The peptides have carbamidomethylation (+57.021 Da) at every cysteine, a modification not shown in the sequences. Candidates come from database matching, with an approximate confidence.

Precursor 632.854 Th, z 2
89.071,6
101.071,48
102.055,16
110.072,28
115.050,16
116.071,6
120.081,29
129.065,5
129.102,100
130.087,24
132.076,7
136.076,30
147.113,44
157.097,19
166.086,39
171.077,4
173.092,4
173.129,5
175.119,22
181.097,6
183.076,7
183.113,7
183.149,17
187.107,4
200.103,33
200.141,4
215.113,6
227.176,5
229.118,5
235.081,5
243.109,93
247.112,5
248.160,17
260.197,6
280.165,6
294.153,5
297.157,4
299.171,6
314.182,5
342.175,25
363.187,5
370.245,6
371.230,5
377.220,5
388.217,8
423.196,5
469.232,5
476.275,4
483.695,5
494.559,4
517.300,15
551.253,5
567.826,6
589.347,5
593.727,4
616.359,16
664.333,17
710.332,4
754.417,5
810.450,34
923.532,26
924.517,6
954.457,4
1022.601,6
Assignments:
y1 +K: 147.113
y2 +L: 260.197
y4 +EQ: 517.300
y5 +V: 616.359
y6++ +H: 377.220
y7 +G: 810.450
y8 +L: 923.532
y9 +V: 1022.601
b1 +(carb)-A: 115.050
b2 +Q: 243.109
b3 +V: 342.175
y1-H2O: 129.102
y1-NH3: 130.087
y3-H2O: 370.245
y3-NH3: 371.230
a2: 215.113
a3: 314.182
internal-GHVE: 423.196
imm Q: 101.071
imm E: 102.055
imm H: 110.072
Proposed peptide: (carb)-AQVLGHVEQLK - 99%
Modified residues: carbamylation on the N-terminus | Matched intensity: 57% | Bond coverage: 9 of 10 | Observed mass: 1263.693 Da

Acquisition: Organism of origin: Homo sapiens. Sample conditions: material: lung tissue; clinical group: adjacent non-tumor lung; method: label-free LC-MS/MS, Q Exactive, basic reversed-phase fractionation; fraction: bRPLC fraction 02. Enzyme: trypsin. Ion dissociation was performed by HCD.